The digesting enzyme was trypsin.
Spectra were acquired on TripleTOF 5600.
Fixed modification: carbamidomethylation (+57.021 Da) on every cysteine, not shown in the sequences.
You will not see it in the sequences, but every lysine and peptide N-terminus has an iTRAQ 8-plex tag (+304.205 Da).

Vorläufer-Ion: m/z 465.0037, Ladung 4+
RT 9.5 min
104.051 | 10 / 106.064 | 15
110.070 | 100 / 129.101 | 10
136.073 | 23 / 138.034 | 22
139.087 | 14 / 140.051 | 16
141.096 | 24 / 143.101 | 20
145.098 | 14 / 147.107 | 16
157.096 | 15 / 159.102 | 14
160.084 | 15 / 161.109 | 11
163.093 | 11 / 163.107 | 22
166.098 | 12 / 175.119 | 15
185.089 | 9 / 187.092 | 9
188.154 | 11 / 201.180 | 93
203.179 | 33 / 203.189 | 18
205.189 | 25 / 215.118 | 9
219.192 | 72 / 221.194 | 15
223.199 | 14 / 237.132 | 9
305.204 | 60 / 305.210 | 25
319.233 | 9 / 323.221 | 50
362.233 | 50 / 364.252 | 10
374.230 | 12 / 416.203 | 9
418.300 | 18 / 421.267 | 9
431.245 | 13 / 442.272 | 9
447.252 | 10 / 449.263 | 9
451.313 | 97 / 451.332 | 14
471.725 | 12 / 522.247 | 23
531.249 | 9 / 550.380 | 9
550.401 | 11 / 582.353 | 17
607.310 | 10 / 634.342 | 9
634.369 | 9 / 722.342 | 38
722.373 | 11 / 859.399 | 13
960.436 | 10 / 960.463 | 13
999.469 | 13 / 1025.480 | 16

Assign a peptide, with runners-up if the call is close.
GMNDHTTITMK, probability 99%

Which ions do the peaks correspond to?
y1: 451.313
y2: 582.353
y5++: 449.263
b1: 362.233
b3: 607.310
b4: 722.342
b5: 859.399
b6: 960.463
b7++: 531.249
b6-H2O++: 471.725
b7-H2O++: 522.247
imm(M): 104.051
imm(H): 110.070
whole tag: 305.210

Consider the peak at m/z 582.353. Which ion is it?
m/z: 582.353 | Ion: y2 | Description: the last 2 residues (MK), charge 1+

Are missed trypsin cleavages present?
None were missed.